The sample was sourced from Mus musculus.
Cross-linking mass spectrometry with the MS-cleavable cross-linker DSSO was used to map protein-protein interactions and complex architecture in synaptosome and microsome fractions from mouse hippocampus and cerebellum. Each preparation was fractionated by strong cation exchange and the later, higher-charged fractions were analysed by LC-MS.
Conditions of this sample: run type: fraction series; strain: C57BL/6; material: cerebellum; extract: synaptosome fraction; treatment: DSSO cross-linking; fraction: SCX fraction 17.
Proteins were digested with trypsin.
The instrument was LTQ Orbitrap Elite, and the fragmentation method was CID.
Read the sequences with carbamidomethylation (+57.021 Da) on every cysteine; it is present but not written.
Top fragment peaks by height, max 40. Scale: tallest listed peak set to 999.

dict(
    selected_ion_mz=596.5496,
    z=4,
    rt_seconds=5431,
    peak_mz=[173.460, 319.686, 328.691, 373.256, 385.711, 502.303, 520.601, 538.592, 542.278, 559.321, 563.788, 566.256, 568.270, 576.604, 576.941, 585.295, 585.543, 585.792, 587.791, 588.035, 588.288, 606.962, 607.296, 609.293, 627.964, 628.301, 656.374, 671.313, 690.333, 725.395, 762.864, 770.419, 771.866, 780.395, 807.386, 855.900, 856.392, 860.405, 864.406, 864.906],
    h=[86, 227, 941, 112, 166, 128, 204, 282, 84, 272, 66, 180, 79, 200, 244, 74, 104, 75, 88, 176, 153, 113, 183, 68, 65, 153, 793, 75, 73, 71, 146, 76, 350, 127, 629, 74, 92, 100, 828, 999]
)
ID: DSPLEHHLYVTSYANPGEVVR, probability 90%
Modifications: none
Chemical formula: C106H159N29O34
Monoisotopic mass: 2382.1604 Da
Mass error: +3.7 ppm
From protein: Dipeptidyl peptidase 8 (Dpp8, Q80YA7)
Protein's organism: Mus musculus
Measured neutral mass: 2382.169 Da
Assignments: 319.69 is y6-H2O^2, 328.69 is y6^2, 373.26 is y3, 385.71 is y7^2, 502.30 is y4, 538.59 is b14^3, 559.32 is y5, 576.60 is b15^3, 576.94 is b15^3 M+1, 587.79 is y11-H2O^2, 588.29 is y11-NH3^2, 627.96 is b17^3, 656.37 is y6, 690.33 is b12^2, 762.86 is b13-H2O^2, 770.42 is y7, 771.87 is b13^2, 807.39 is b14^2, 855.90 is b15-NH3^2, 864.41 is b15^2, 864.91 is b15^2 M+1